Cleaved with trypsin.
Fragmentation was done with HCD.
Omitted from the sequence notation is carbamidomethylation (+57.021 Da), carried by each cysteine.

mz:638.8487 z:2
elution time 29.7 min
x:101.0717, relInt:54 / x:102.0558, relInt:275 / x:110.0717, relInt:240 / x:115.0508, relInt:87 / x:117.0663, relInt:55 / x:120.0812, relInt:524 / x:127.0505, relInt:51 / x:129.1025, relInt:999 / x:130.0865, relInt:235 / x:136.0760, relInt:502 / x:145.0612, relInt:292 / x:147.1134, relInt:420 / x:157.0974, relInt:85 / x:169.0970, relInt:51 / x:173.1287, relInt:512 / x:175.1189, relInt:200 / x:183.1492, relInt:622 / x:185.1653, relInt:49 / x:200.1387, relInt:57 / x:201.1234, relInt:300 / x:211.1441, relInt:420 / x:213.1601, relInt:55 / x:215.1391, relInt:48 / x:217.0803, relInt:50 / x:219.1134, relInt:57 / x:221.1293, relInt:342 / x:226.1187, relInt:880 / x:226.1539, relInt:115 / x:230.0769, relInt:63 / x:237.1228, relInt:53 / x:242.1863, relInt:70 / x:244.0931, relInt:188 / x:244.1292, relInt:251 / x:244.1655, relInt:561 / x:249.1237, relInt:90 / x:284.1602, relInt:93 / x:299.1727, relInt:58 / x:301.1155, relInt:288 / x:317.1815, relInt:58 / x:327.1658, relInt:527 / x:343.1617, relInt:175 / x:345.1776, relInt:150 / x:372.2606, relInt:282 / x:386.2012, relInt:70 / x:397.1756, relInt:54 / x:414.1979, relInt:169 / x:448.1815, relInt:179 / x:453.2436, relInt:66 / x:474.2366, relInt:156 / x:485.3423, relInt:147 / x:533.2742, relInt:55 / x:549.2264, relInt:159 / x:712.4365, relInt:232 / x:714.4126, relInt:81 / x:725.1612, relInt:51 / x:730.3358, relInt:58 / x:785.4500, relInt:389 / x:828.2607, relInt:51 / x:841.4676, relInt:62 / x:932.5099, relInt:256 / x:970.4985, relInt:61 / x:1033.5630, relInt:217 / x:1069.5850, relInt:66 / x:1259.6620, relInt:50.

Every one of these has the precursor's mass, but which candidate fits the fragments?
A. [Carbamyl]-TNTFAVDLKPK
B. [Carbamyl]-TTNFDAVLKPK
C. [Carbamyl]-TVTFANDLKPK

C, peptide [Carbamyl]-TVTFANDLKPK. b and y ions with a match: 5 for A, 5 for B and 11 for C.

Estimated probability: 99%
Ions assigned: {"a1": 117.07, "F immonium": 120.08, "y1-H2O": 129.10, "y1-NH3": 130.09, "b1": 145.06, "y1": 147.11, "VT-CO internal": 173.13, "VT internal": 201.12, "FA internal": 219.11, "TF-CO internal": 221.13, "b2-H2O": 226.12, "y2-H2O": 226.15, "ND internal": 230.08, "LK internal": 242.19, "b2": 244.13, "y2": 244.17, "TF internal": 249.12, "AND internal": 301.12, "a3": 317.18, "b3-H2O": 327.17, "NDL internal": 343.16, "b3": 345.18, "y3": 372.26, "ANDL internal": 414.20, "FAND internal": 448.18, "b4-H2O": 474.24, "y4": 485.34, "y6": 714.41, "y7": 785.45, "y8": 932.51, "y9": 1033.56}